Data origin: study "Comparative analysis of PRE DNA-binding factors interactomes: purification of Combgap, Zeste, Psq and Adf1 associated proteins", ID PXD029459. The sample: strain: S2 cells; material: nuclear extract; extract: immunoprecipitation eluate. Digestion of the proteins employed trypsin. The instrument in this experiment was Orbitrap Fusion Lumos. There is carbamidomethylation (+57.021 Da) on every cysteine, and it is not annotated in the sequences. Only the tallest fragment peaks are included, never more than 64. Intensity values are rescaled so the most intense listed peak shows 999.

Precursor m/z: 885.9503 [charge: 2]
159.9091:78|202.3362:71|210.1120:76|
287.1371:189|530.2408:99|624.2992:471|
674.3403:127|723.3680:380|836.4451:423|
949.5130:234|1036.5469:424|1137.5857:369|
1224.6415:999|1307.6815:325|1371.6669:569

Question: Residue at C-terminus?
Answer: Arginine, i.e. R.

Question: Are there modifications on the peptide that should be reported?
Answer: Yes - oxidation on M5.

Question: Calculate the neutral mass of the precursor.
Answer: 1769.886 Da, the result of (m/z minus 1.00728) times 2.

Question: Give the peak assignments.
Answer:
- y6, 624.2992
- y7 +V, 723.3680
- y8 +I, 836.4451
- y9 +L, 949.5130
- y10 +S, 1036.5469
- y12 +ST, 1224.6415
- y13 +M[Oxidation], 1371.6669
- b3 +TAN, 287.1371
- y13-CH4SO, 1307.6815

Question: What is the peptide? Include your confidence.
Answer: TANLM[Oxidation]STSLIVTSSSSR [99%]

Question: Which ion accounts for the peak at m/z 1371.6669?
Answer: At m/z 1371.6669: y13, corresponding to the last 13 residues (MSTSLIVTSSSSR), charge 1+.

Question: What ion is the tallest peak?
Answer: The ion at m/z 1224.6415 is y12, corresponding to the last 12 residues (STSLIVTSSSSR), charge 1+.

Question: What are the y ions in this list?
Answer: y6, y7, y8, y9, y10, y12 and y13.

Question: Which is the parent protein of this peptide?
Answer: Ensconsin, isoform F (ens, A8JNK1), residues 682 to 698; the same sequence is also encoded elsewhere (other genes: 1).